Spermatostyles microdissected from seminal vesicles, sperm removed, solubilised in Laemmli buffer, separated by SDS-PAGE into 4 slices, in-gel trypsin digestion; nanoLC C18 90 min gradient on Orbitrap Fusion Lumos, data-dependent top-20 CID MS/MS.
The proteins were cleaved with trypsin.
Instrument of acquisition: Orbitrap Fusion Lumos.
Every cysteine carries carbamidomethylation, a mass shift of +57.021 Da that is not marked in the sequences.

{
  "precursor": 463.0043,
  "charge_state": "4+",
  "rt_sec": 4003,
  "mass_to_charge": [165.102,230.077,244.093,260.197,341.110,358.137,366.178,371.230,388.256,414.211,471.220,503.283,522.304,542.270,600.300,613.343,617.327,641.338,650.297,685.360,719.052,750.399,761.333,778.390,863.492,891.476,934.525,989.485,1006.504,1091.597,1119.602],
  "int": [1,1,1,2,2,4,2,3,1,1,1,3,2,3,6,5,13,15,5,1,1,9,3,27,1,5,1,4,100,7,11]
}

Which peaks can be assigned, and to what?
260.197 is y2, 388.256 is y3, 503.283 is y4, 617.327 is y5, 414.211 is b3, 542.270 is b4, 641.338 is b5, 778.390 is b6, 891.476 is b7, 1006.504 is b8, 1119.602 is b9, 371.230 is y3-17, 600.300 is y5-17, 989.485 is b8-17, 613.343 is a5, 750.399 is a6, 863.492 is a7, 1091.597 is a9, 230.077 is int. ND, 244.093 is int. DQ, 358.137 is int. NDQ, 366.178 is int. HID, 471.220 is int. LNDQ

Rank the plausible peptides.
1. RQEQVHIDLLNDQLK [very strong]

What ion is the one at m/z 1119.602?
At m/z 1119.602 the ion is b9, which denotes the first 9 residues (RQEQVHIDL), charge 1+.

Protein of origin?
MICOS complex subunit MIC60 (g.36587, A0A1B6FPY3, Cuerna arida), residues 36 to 50.